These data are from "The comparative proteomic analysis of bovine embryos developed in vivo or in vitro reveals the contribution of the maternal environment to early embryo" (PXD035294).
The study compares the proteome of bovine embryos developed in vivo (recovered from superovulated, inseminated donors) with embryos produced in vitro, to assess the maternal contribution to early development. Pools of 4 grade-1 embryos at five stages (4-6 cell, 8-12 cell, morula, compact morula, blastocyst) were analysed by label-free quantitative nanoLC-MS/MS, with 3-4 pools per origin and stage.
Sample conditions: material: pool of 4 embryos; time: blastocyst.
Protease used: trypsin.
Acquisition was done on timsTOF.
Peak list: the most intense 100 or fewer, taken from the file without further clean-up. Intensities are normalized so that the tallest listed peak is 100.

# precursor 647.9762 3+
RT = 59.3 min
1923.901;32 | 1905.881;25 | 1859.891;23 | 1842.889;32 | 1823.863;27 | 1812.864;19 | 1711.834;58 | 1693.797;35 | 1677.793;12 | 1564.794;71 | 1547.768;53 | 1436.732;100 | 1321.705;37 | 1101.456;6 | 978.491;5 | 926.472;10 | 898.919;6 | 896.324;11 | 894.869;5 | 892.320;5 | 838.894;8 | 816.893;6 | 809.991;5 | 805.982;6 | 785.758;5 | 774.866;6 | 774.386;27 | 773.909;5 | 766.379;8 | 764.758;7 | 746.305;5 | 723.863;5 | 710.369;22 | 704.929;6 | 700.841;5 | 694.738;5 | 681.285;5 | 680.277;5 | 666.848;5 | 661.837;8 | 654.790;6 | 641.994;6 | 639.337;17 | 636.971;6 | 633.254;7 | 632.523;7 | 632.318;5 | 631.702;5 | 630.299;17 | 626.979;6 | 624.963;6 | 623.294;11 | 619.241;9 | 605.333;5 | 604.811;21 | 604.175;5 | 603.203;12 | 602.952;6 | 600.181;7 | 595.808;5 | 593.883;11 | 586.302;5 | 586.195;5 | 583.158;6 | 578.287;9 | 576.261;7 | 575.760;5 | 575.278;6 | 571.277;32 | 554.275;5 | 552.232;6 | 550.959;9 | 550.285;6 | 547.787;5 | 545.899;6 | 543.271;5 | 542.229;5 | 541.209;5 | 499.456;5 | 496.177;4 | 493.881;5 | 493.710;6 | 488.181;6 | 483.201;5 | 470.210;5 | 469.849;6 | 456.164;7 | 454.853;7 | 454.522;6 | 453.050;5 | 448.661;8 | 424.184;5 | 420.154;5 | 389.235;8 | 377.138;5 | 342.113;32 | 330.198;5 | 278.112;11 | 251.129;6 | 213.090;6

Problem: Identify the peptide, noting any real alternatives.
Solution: ETM[Oxidation]QDLNDRLASYLEK, probability 0.99

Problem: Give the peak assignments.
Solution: 1436.732 [y12+]; 1564.794 [y13+]; 1711.834 [y14+]; 1547.768 [y13-NH3+]; 1321.705 [y11+]; 1693.797 [y14-H2O+]; 571.277 [y14+++]; 774.386 [y13-NH3++]; 710.369 [y6+]; 604.811 [y10++]; 1812.864 [y15+]; 639.337 [y5+]; 603.203 [b5-H2O+]; 389.235 [y3+]; 1101.456 [b9-H2O+]; 213.090 [b2-H2O+]; 488.181 [b4-H2O+]; 595.808 [y10-H2O++]; 773.909 [y13-H2O++]; 547.787 [y9++]